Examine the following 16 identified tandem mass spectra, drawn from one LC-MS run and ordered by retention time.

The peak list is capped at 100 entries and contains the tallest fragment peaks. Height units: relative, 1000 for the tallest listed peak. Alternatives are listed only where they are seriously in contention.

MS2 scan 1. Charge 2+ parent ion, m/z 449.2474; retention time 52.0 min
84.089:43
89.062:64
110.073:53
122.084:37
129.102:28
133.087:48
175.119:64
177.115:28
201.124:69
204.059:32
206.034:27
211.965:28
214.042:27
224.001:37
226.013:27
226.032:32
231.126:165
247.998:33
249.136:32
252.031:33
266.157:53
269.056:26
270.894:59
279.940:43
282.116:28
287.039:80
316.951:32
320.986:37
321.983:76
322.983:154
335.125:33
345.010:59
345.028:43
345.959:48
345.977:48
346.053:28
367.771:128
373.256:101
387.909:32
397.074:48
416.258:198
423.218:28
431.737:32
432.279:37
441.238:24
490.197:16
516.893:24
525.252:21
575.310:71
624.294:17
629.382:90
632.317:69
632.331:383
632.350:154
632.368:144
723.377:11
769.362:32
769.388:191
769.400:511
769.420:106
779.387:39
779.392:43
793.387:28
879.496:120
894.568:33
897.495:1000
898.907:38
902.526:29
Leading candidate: KHGSDVVR
Posterior probability: 0.98
Modifications: none; Intensity explained: 23%; Measured neutral mass: 896.480 Da
Fragment assignments: y7 at 769.400, y6 at 632.331, y3 at 373.256, y5 at 575.310, y1 at 175.119, Imm-H at 110.073, b2 at 266.157, b2-NH3 at 249.136, b7 at 723.377

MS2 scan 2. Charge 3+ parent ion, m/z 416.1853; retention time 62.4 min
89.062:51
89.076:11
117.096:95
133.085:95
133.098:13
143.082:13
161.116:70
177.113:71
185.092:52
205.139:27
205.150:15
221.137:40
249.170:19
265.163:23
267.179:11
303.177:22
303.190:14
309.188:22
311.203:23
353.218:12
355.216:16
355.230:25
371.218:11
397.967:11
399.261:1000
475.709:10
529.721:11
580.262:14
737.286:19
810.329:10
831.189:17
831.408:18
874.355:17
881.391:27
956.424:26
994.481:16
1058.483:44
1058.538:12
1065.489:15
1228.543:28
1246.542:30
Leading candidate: STALHGDM[+15.9949]DQR
Posterior probability: 0.90
Modifications: oxidation on M8; Intensity explained: 7%; Measured neutral mass: 1245.534 Da
Fragment assignments: y9 at 1058.483, prec at 1246.542, y2 at 303.177, y6 at 737.286, y7 at 874.355, y10++ at 580.262

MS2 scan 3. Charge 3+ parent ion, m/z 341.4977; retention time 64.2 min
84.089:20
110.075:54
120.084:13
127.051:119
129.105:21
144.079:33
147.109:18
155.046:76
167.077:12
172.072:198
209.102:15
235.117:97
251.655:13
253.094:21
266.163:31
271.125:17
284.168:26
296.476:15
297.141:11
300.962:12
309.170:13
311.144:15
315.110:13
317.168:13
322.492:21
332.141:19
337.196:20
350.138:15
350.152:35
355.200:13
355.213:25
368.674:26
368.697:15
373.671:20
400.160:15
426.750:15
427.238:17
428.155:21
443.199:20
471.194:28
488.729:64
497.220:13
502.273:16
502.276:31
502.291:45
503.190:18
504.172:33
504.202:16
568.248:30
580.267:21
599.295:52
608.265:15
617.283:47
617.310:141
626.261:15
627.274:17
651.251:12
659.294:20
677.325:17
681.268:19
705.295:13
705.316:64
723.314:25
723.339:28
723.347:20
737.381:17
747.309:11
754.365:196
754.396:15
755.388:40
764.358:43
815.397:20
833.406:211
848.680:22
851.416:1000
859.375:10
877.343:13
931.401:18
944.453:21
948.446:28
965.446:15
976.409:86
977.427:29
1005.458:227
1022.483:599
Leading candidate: GNPHDFAHK
Posterior probability: 0.99
Modifications: none; Intensity explained: 63%; Measured neutral mass: 1021.471 Da
Fragment assignments: y7 at 851.416, prec at 1022.483, y7-H2O at 833.406, b2 at 172.072, y6 at 754.365, y5 at 617.310, b2-NH3 at 155.046, PHDFAH internal at 705.316, y5-H2O at 599.295, a2 at 144.079, y4 at 502.276, y2-H2O at 266.163, PHDFA internal at 568.248, y8-NH3 at 948.446, y6-H2O++ at 368.674, y2 at 284.168, y3 at 355.213, HD internal at 253.094, y8+++ at 322.492, y3-H2O at 337.196, b5-H2O at 503.190, AH internal at 209.102, HDF internal at 400.160, y8 at 965.446, b6-NH3 at 651.251

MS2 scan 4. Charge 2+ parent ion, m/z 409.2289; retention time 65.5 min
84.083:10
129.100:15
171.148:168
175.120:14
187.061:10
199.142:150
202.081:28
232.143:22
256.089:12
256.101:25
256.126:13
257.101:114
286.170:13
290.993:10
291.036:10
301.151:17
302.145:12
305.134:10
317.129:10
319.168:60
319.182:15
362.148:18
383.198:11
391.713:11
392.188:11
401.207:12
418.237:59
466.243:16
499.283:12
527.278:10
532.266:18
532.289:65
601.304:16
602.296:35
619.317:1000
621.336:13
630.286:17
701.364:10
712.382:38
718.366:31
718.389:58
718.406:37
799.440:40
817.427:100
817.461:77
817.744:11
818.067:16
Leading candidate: VVSNVSGR
Posterior probability: 0.99
Modifications: none; Intensity explained: 70%; Measured neutral mass: 816.443 Da
Fragment assignments: y6 at 619.317, a2 at 171.148, b2 at 199.142, y5 at 532.289, y3 at 319.168, y4 at 418.237, y7 at 718.389, y6-NH3 at 602.296, SN internal at 202.081, y2 at 232.143, y6-H2O++ at 301.151, y6-H2O at 601.304, y1 at 175.120, y4-NH3 at 401.207, y3-NH3 at 302.145, b5 at 499.283, b4-NH3 at 383.198, y7-NH3 at 701.364

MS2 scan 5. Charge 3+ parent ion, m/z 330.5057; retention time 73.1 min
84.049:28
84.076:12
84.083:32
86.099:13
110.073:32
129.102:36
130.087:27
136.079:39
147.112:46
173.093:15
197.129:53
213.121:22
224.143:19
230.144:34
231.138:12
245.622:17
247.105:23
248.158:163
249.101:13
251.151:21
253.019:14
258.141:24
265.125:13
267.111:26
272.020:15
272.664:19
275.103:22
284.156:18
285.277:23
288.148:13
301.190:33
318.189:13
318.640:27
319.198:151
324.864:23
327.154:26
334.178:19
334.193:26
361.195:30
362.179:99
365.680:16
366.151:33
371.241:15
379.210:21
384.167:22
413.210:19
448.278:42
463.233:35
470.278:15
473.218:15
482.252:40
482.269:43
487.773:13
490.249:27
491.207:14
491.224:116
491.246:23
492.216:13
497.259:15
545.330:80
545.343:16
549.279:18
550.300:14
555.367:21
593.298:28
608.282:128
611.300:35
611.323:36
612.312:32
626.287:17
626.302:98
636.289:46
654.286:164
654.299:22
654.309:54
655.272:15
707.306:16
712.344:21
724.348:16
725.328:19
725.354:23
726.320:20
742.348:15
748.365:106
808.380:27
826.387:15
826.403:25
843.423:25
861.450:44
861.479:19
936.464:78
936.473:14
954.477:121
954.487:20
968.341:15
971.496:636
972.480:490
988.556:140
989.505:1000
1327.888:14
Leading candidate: QLHEYATK
Posterior probability: 0.99
Modifications: none; Intensity explained: 43%; Measured neutral mass: 988.495 Da
Fragment assignments: prec at 989.505, b5-NH3 at 654.286, y2 at 248.158, y3 at 319.198, b4-NH3 at 491.224, y6 at 748.365, b3-NH3 at 362.179, y1 at 147.112, y7 at 861.450, y4 at 482.269, y1-H2O at 129.102, y5 at 611.300, y3-H2O at 301.190, Imm-H at 110.073, b3-H2O at 361.195, y5-H2O at 593.298, y1-NH3 at 130.087, b4-H2O at 490.249, b5-H2O++ at 327.154, y7-H2O at 843.423, b3 at 379.210, b6-NH3 at 725.328, b2-H2O at 224.143, b4-H2O++ at 245.622, y6-H2O++ at 365.680, b6-H2O at 724.348, b7-NH3 at 826.387, b6 at 742.348, Imm-L/I at 86.099, y2-NH3 at 231.138

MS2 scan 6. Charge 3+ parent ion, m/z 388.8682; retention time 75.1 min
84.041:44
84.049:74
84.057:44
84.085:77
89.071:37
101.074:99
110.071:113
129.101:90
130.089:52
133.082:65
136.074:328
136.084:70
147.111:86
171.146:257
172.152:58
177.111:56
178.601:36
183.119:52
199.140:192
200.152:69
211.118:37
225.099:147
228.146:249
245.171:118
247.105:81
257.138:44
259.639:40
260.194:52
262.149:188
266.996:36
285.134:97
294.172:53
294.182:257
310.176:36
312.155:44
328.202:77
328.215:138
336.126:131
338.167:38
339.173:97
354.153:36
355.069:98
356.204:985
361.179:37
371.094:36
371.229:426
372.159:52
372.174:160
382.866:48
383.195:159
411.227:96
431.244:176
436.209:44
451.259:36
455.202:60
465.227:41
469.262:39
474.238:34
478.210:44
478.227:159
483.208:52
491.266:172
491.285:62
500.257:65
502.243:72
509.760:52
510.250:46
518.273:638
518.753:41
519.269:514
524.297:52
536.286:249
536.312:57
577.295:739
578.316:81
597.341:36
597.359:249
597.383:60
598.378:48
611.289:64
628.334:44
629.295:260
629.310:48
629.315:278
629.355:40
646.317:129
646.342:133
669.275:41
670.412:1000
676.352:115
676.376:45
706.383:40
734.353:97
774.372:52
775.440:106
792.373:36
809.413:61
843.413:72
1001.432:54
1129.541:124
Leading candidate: RAQYQSHFK
Posterior probability: 0.99
Modifications: none; Intensity explained: 38%; Measured neutral mass: 1163.583 Da
Fragment assignments: b3 at 356.204, y4 at 518.273, b4 at 519.269, Imm-Y at 136.074, b5-H2O at 629.315, y2 at 294.182, b2 at 228.146, y3 at 431.244, prec-NH3+++ at 383.195, a3 at 328.215, y5 at 646.342, Imm-H at 110.071, b3-NH3 at 339.173, b6 at 734.353, y1-H2O at 129.101, y1 at 147.111, b4-NH3 at 502.243, a2 at 200.152, y4-H2O at 500.257, y1-NH3 at 130.089, y5-NH3 at 629.310, prec-H2O+++ at 382.866, b7++ at 436.209, y4++ at 259.639, b2-NH3 at 211.118, y6-NH3 at 792.373

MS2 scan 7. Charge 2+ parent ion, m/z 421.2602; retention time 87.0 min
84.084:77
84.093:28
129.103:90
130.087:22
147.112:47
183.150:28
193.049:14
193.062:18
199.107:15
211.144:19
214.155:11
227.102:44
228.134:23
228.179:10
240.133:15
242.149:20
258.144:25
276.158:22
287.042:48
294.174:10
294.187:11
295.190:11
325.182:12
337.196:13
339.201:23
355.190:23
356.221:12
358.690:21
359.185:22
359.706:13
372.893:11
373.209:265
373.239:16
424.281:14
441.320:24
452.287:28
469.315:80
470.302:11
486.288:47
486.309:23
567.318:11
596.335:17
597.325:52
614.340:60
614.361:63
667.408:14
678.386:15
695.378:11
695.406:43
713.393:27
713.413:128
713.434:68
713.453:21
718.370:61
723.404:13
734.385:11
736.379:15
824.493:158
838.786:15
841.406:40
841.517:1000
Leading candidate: KVQIPEK
Posterior probability: 0.99
Modifications: none; Intensity explained: 65%; Measured neutral mass: 840.506 Da
Fragment assignments: prec at 841.517, y3 at 373.209, y6 at 713.413, y1-H2O at 129.103, b4 at 469.315, y5 at 614.361, y5-NH3 at 597.325, y1 at 147.112, y4 at 486.288, b6 at 695.406, b4-NH3 at 452.287, y2-H2O at 258.144, a4 at 441.320, b3-NH3 at 339.201, y1-NH3 at 130.087, y2 at 276.158, b2-NH3 at 211.144, y5-H2O at 596.335, b6-NH3 at 678.386

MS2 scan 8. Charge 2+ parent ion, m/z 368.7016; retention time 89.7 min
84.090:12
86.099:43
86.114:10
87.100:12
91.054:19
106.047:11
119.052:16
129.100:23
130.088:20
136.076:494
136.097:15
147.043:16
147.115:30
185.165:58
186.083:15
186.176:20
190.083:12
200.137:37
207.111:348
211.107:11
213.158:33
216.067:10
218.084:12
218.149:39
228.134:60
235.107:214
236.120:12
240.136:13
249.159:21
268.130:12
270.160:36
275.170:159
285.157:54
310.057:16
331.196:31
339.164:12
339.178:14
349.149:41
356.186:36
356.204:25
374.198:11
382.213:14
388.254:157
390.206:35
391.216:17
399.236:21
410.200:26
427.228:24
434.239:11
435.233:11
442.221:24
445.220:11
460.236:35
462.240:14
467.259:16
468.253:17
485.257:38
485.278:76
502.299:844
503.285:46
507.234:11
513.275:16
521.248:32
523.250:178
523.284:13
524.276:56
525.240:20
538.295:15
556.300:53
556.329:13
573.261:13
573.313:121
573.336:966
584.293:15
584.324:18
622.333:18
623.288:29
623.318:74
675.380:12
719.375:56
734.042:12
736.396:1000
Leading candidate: YANLGAK
Posterior probability: 0.99
Modifications: none; Intensity explained: 75%; Measured neutral mass: 735.389 Da
Fragment assignments: prec at 736.396, y6 at 573.336, y5 at 502.299, Imm-Y at 136.076, a2 at 207.111, b2 at 235.107, y3 at 275.170, y4 at 388.254, y5-NH3 at 485.278, NL internal at 228.134, NLG internal at 285.157, y6-NH3 at 556.300, Imm-L/I at 86.099, b3 at 349.149, y2 at 218.149, y2-H2O at 200.137, y1 at 147.115, y1-NH3 at 130.088, b4 at 462.240, b6-NH3 at 573.261, a4 at 434.239

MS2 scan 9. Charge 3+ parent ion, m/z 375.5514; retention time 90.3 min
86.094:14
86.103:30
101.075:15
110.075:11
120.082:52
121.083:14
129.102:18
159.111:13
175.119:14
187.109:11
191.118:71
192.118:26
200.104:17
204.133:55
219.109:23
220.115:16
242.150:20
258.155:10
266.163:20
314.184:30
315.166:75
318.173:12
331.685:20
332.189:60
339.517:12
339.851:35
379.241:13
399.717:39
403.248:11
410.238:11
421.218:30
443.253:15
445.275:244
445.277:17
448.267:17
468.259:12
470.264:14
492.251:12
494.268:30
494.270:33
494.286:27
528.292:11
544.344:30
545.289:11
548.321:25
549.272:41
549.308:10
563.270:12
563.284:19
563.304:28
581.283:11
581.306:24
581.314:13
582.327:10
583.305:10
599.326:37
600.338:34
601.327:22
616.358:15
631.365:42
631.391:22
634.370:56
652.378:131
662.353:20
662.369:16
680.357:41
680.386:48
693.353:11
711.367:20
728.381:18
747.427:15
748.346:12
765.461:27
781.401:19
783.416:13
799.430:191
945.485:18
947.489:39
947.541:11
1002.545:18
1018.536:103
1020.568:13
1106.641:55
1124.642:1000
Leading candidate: HKIDSVIQGK
Posterior probability: 0.99
Modifications: none; Intensity explained: 48%; Measured neutral mass: 1123.632 Da
Fragment assignments: prec at 1124.642, a6 at 652.378, y3-NH3 at 315.166, y3 at 332.189, y2 at 204.133, b6 at 680.386, y6 at 631.365, b4 at 494.270, y5 at 544.344, y9++ at 494.286, b5 at 581.306, b6-H2O++ at 331.685, b2 at 266.163, b5-H2O at 563.284, y7-H2O at 728.381, y1-H2O at 129.102, y4 at 445.277, b6-H2O at 662.369, Imm-L/I at 86.094, b3 at 379.241, y2-NH3 at 187.109

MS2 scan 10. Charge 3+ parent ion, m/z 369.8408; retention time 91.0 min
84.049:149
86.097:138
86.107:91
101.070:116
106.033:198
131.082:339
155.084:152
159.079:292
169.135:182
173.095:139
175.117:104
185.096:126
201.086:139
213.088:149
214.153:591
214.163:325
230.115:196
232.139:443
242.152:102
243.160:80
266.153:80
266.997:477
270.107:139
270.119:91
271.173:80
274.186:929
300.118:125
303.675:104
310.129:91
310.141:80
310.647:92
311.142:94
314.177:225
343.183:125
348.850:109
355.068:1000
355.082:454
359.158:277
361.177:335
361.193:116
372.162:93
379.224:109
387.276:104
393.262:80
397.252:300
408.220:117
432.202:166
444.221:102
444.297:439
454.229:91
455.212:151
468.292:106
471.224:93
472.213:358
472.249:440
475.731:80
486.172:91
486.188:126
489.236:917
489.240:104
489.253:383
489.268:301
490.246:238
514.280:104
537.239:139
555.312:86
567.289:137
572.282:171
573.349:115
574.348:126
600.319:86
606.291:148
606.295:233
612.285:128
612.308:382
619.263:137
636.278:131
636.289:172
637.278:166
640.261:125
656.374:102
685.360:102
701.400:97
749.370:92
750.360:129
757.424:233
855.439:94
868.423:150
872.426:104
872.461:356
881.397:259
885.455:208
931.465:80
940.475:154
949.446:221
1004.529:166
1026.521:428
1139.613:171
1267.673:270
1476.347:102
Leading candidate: SAAELM[+15.9949]QEGR
Posterior probability: 0.99
Modifications: oxidation on M6; Intensity explained: 21%; Measured neutral mass: 1106.501 Da
Fragment assignments: y2 at 232.139, b5 at 472.249, y4-NH3 at 472.213, a2 at 131.082, y3 at 361.177, b2 at 159.079, b4 at 359.158, y8 at 949.446, b3 at 230.115, y5-CH4SO at 572.282, Imm-L/I at 86.097, b6 at 619.263, y5 at 636.278, Imm-Q at 101.070, y1 at 175.117, y4 at 489.240, y4-H2O at 471.224, y6 at 749.370, y5-NH3++ at 310.129, b5-H2O at 454.229

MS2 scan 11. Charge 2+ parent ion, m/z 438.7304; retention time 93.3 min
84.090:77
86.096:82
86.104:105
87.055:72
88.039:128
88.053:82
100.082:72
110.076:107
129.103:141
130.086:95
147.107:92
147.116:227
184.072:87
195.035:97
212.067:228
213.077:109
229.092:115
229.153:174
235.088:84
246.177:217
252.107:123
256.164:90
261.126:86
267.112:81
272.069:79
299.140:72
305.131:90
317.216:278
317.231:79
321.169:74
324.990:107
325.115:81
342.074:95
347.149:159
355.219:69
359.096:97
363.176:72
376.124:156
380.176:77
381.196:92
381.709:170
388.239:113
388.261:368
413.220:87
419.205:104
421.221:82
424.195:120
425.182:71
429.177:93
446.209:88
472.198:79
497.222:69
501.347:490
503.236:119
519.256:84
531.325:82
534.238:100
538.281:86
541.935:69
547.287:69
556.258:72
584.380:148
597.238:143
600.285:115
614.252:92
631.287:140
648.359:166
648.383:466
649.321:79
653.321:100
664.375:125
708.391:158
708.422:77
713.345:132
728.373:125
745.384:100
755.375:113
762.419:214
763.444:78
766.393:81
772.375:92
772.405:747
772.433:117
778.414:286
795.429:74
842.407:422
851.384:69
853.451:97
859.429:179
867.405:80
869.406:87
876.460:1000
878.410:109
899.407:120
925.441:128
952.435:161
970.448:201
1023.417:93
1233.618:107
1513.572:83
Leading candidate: NNM[+15.9949]LAAVK
Posterior probability: 0.90
Modifications: oxidation on M3; Intensity explained: 34%; Measured neutral mass: 875.446 Da
Fragment assignments: prec at 876.460, y5 at 501.347, y6 at 648.383, y4 at 388.261, y3 at 317.216, b2-NH3 at 212.067, y2 at 246.177, y7 at 762.419, y2-NH3 at 229.153, y7++ at 381.709, b3 at 376.124, y1-H2O at 129.103, b6 at 631.287, b2 at 229.092, y7-NH3 at 745.384, b3-NH3 at 359.096, y1-NH3 at 130.086, b6-NH3 at 614.252, LAA internal at 256.164, Imm-L/I at 86.096, a1 at 87.055

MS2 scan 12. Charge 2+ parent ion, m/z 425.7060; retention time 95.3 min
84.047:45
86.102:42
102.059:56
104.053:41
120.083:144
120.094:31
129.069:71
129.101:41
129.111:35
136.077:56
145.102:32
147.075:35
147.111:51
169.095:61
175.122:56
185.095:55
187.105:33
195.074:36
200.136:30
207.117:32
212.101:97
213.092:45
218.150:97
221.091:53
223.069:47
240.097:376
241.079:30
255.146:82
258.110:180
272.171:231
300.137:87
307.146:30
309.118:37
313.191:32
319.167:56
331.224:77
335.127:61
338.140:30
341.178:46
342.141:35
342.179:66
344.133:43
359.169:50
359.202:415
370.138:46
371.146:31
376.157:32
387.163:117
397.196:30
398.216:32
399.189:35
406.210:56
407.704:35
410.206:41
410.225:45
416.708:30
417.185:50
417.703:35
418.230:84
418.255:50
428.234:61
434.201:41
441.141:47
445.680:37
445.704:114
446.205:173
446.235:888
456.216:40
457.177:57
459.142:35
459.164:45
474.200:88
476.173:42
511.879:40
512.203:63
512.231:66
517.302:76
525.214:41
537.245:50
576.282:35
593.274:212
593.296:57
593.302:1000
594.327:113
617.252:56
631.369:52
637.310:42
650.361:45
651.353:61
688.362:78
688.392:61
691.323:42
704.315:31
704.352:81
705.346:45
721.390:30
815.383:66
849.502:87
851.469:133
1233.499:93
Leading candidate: EQFSSPR
Posterior probability: 0.95
Modifications: none; Intensity explained: 41%; Measured neutral mass: 849.397 Da
Fragment assignments: y5 at 593.302, y4 at 446.235, y3 at 359.202, b2-H2O at 240.097, y2 at 272.171, b2 at 258.110, b3-H2O at 387.163, b4-H2O at 474.200, y2-NH3 at 255.146, y3-NH3 at 342.179, b2-NH3 at 241.079

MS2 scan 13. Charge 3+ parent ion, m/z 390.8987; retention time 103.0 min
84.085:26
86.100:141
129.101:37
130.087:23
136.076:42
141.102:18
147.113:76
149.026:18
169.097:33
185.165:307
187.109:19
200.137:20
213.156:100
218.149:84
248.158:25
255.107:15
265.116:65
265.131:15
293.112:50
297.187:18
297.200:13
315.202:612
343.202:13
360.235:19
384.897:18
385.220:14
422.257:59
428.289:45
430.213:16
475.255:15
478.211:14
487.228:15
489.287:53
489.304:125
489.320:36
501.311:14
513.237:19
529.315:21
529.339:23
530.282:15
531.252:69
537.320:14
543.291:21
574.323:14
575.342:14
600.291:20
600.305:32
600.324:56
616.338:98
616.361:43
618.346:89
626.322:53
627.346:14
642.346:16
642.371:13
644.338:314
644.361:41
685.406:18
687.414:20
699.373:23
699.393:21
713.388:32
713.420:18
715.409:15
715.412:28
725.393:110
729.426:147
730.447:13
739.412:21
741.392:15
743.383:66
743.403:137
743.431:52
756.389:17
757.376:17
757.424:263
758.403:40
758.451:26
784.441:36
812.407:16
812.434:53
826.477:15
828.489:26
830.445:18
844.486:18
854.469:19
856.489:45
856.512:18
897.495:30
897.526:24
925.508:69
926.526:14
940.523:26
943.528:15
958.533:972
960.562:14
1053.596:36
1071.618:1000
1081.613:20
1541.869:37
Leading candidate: VIDRGTTIPAK
Posterior probability: 0.99
Modifications: none; Intensity explained: 57%; Measured neutral mass: 1169.674 Da
Fragment assignments: y10 at 1071.618, y9 at 958.533, y3 at 315.202, a2 at 185.165, b7 at 743.403, b7-H2O at 725.393, b2 at 213.156, y2 at 218.149, y1 at 147.113, y8++ at 422.257, b8 at 856.489, y4 at 428.289, y1-H2O at 129.101, y10-H2O at 1053.596, PA internal at 169.097, a8 at 828.489, y9-H2O at 940.523, y1-NH3 at 130.087, y5 at 529.339, y7 at 687.414, y2-H2O at 200.137, PA-CO internal at 141.102, prec-H2O+++ at 384.897, b6 at 642.346, y8-NH3 at 826.477, a7 at 715.409, prec-NH3+++ at 385.220

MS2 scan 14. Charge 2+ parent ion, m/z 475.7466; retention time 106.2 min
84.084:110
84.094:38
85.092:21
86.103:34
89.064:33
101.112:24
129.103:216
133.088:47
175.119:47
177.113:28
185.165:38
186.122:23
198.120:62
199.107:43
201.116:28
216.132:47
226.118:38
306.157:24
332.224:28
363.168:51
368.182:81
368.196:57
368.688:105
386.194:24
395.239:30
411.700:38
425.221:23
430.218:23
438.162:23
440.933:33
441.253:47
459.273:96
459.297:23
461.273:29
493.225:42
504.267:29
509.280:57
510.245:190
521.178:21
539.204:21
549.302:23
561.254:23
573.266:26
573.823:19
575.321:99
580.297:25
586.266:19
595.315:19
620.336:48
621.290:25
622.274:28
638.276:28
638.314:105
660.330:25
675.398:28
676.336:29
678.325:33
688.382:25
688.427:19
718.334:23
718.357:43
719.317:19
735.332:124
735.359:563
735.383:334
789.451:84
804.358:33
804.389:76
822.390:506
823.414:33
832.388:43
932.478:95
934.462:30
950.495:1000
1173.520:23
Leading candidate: KSPQFGMR
Posterior probability: 0.99
Modifications: none; Intensity explained: 33%; Measured neutral mass: 949.479 Da
Fragment assignments: y6 at 735.359, y7 at 822.390, y4 at 510.245, y5 at 638.314, y6++ at 368.182, y7-H2O at 804.389, b4 at 441.253, b2 at 216.132, y1 at 175.119, b2-NH3 at 199.107, y4-NH3 at 493.225, y7++ at 411.700, y5-NH3 at 621.290, y2 at 306.157, y6-NH3 at 718.334

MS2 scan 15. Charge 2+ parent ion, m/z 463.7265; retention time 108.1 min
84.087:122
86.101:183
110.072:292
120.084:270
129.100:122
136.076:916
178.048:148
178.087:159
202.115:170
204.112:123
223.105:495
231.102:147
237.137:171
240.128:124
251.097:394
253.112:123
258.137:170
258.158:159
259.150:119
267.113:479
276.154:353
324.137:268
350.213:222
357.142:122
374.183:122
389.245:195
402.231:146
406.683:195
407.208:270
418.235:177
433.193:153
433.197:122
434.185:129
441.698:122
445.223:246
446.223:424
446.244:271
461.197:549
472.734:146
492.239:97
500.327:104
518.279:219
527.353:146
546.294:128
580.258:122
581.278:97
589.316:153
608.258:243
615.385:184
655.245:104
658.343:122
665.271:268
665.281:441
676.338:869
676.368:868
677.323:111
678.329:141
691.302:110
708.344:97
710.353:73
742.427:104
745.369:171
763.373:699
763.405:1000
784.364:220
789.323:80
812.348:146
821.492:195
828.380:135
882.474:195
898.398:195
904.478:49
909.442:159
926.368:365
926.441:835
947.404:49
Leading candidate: YSSAELEK
Posterior probability: 0.99
Modifications: none; Intensity explained: 30%; Measured neutral mass: 925.438 Da
Fragment assignments: Imm-Y at 136.076, y6 at 676.338, prec at 926.441, y7 at 763.373, a2 at 223.105, b2 at 251.097, y2 at 276.154, y4 at 518.279, y3 at 389.245, y7-H2O at 745.369, y5 at 589.316, y1-H2O at 129.100, y6-H2O at 658.343

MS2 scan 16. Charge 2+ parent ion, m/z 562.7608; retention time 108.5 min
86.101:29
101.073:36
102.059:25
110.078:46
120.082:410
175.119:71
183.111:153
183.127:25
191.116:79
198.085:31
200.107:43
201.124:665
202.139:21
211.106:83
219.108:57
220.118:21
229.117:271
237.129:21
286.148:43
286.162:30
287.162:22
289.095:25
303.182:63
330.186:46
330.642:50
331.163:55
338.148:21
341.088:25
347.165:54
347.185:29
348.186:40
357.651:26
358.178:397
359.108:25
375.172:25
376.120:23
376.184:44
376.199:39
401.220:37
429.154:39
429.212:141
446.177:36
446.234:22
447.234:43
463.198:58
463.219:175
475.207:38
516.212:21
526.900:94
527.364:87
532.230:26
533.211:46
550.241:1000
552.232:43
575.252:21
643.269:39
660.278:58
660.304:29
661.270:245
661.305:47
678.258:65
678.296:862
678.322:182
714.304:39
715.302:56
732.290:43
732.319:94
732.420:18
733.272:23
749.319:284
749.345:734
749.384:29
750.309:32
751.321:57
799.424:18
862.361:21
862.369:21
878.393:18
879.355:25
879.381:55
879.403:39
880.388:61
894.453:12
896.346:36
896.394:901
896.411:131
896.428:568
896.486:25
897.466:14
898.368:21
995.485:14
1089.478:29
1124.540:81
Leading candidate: EVFAQSC[+57.0215]QR
Posterior probability: 0.99
Modifications: carbamidomethylation on C7; Intensity explained: 56%; Measured neutral mass: 1123.507 Da
Fragment assignments: y4 at 550.241, y5 at 678.296, y6 at 749.345, a2 at 201.124, Imm-F at 120.082, b3-H2O at 358.178, b2 at 229.117, y5-NH3 at 661.270, b4-H2O at 429.212, y7 at 896.411, y6-NH3 at 732.319, b2-H2O at 211.106, y1 at 175.119, y2 at 303.182, y7-NH3 13C at 880.388, y5-H2O at 660.278, y7-NH3 at 879.381, y5-H2O++ at 330.642, y4-NH3 at 533.211, b3 at 376.184, y2-NH3 at 286.148, a3 at 348.186, y3-NH3 at 446.177, y4-H2O at 532.230, y6++ at 375.172, C[+57.0215]Q internal at 289.095, y7-H2O at 878.393, y8 at 995.485

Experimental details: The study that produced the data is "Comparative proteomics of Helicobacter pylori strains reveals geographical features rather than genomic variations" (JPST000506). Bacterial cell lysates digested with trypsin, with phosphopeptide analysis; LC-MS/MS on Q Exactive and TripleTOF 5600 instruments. Experimental condition: organism: Helicobacter pylori. The peptides come from proteins digested with trypsin.